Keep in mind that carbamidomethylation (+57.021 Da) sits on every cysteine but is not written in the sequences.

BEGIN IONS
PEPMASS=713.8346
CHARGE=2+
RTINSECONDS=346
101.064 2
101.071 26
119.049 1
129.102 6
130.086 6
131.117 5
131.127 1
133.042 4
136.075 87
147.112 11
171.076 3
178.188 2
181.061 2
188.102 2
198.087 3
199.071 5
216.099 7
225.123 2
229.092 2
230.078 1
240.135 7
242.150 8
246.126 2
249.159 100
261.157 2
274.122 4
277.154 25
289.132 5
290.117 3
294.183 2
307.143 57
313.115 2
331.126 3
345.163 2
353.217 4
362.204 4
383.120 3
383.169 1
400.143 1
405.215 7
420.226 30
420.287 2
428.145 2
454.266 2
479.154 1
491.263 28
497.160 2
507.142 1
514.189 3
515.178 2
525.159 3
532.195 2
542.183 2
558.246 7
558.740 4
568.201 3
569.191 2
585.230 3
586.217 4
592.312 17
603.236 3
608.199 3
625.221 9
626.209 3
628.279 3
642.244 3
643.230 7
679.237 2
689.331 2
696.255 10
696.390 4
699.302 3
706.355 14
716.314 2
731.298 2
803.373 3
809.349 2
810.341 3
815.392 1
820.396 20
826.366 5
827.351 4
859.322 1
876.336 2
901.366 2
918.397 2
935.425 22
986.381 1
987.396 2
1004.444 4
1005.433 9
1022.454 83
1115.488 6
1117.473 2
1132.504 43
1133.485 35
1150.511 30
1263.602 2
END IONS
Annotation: 147.112 is y_1; 307.143 is y_2; 420.226 is y_3; 491.263 is y_4; 592.312 is y_5; 706.355 is y_6; 820.396 is y_7; 935.425 is y_8; 1022.454 is y_9; 1150.511 is y_10; 1263.602 is y_11; 277.154 is b_2; 405.215 is b_3; 129.102 is y_1-H2O; 130.086 is y_1-NH3; 289.132 is y_2-H2O; 290.117 is y_2-NH3; 689.331 is y_6-NH3; 345.163 is y_6-NH3++; 803.373 is y_7-NH3; 1004.444 is y_9-H2O; 1005.433 is y_9-NH3; 1132.504 is y_10-H2O; 1133.485 is y_10-NH3; 918.397 is b_8-H2O; 249.159 is a_2; 188.102 is internal-QS-CO; 198.087 is internal-QS-H2O; 216.099 is internal-QS; 229.092 is internal-NN; 230.078 is internal-DN; 242.150 is internal-LQ; 246.126 is internal-LC-CO; 274.122 is internal-LC; 313.115 is internal-QSD-H2O; 331.126 is internal-QSD; 101.071 is Q immonium; 133.042 is C(cam) immonium; 136.075 is Y immonium
Putative IDs: {"YLQSDNNTALCK": "confident"}
Formula: C59H95N17O22S; Intensity explained: 80%; Bonds covered: 11 of 11; Order not fixed by the main ion series: none

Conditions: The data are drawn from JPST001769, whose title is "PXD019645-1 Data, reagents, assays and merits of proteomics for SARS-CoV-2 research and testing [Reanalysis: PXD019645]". The proteins underwent trypsin digestion. Analysis was carried out on Orbitrap Fusion Lumos.